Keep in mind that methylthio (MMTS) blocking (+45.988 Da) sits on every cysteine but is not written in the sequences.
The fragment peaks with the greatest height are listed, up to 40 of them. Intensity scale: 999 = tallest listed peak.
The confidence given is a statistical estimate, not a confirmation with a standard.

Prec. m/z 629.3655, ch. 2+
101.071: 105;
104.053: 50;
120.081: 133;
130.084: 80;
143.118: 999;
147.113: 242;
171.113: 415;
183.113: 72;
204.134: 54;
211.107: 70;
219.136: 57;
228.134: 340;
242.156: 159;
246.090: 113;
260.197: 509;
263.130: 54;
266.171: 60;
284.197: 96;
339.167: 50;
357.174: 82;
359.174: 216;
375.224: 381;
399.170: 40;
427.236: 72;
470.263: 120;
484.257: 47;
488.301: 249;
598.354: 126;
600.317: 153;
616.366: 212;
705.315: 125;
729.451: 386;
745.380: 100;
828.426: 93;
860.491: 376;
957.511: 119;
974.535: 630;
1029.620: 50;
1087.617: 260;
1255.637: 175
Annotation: 147.113 is y(1) +K, 260.197 is y(2) +I, 375.224 is y(3) +N(+0.98), 616.366 is y(5) +QI, 729.451 is y(6) +L, 860.491 is y(7) +M, 974.535 is y(8) +N, 1087.617 is y(9) +L, 171.113 is b(2) +GI, 284.197 is b(3) +L, 130.084 is y(1)-NH3, 957.511 is y(8)-NH3, 143.118 is a(2), 228.134 is internal LN, 246.090 is internal NM, 357.174 is internal QIN(+0.98), 359.174 is internal LNM, 470.263 is internal LQIN(+0.98), 101.071 is imm. Q, 104.053 is imm. M
Best match: GILNMLQIN(+0.98)IK, very high, 99%
Modified residues: deamidation on N9 | Molecular formula: C56H100N14O16S | Neutral mass: 1256.716 Da

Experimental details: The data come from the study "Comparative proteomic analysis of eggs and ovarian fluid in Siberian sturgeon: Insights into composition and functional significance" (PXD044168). Sample organism: Acipenser baerii. The proteins underwent trypsin digestion. MS used: Orbitrap Exploris 480.